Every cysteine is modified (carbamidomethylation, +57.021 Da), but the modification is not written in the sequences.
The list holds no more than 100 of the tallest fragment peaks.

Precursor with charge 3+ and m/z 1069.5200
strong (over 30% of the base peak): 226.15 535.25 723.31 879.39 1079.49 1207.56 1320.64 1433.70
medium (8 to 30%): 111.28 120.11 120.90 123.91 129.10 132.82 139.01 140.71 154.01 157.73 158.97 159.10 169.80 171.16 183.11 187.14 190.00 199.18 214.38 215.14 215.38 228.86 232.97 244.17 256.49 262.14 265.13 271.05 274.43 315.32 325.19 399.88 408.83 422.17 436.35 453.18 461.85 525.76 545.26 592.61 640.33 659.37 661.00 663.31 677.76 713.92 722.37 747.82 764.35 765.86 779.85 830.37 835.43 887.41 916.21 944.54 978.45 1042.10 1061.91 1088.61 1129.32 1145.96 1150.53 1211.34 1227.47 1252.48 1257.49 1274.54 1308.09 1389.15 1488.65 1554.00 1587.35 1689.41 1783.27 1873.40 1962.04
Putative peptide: LTPKPETSFEEN[+0.9840]DGNIILGATVDTQLCDK [uncertain, 55%]; LTPKPETSFEENDGN[+0.9840]IILGATVDTQLCDK [outside chance, 25%]; LTPKPETSFEENDGNIILGATVDTQLCDK with an M+1 precursor [outside chance, 5%]
Protein match: Liprin-beta-1 (PPFIBP1, Q86W92)
Observed mass: 3205.538 Da
Ions assigned under the best match:
1207.56: y11
1320.64: y12
879.39: y7
1433.70: y13
535.25: y4
1079.49: y9
764.35: y6
215.14: b2
187.14: a2
1150.53: y10
422.17: y3
262.14: y2
129.10: y1-H2O
887.41: b16²⁺
640.33: int PKPETS
978.45: y8
663.31: y5

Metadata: The sample was prepared from Homo sapiens. Digest: trypsin. Fragmentation was carried out by HCD.